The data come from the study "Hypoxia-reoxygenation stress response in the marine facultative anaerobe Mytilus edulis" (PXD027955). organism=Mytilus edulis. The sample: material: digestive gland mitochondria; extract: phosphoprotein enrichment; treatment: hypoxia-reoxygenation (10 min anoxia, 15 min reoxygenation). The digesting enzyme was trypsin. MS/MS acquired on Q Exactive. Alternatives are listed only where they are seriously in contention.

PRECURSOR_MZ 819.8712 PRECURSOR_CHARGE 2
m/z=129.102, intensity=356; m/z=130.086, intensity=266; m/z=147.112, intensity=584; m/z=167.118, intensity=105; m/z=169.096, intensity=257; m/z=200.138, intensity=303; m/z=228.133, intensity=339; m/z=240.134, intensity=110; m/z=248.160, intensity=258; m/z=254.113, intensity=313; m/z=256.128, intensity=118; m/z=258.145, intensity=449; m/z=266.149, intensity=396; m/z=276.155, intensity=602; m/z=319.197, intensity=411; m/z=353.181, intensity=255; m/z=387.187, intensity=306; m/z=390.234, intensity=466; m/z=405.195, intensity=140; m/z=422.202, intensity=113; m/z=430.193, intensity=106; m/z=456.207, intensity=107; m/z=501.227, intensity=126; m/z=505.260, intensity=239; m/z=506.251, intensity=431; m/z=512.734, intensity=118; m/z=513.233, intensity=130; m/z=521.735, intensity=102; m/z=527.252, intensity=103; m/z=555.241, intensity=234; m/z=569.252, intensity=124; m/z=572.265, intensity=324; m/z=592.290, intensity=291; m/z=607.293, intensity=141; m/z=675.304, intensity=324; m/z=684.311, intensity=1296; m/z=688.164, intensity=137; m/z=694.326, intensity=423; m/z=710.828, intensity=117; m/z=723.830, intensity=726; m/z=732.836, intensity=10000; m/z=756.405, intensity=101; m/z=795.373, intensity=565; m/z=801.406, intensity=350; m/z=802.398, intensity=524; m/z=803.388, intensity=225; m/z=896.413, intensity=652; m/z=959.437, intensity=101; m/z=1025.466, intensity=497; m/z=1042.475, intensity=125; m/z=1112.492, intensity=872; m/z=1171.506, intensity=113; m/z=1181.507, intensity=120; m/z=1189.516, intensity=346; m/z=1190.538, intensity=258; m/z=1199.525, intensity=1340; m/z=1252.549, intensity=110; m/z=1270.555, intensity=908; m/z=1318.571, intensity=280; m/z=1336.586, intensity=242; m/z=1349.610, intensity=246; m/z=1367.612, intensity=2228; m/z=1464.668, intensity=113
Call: SSPPASSETTSTTEEK [likely]
Assignments:
129.102: y1-H2O
130.086: y1-NH3
147.112: y1
169.096: int. PA
254.113: b3-H2O
256.128: int. PAS
258.145: y2-H2O
266.149: int. PPA
276.155: y2
353.181: int. SPPA
387.187: y3-H2O
405.195: y3
422.202: b5-H2O
506.251: y4
513.233: y9²⁺
527.252: b6
569.252: int. PPASSE
607.293: y5
675.304: y13-H2O²⁺
684.311: y13²⁺
694.326: y6
723.830: y14-H2O²⁺
732.836: y14²⁺
795.373: y7
896.413: y8
1025.466: y9
1112.492: y10
1181.507: y11-H2O
1199.525: y11
1252.549: y12-H2O
1270.555: y12
1349.610: y13-H2O
1367.612: y13
1464.668: y14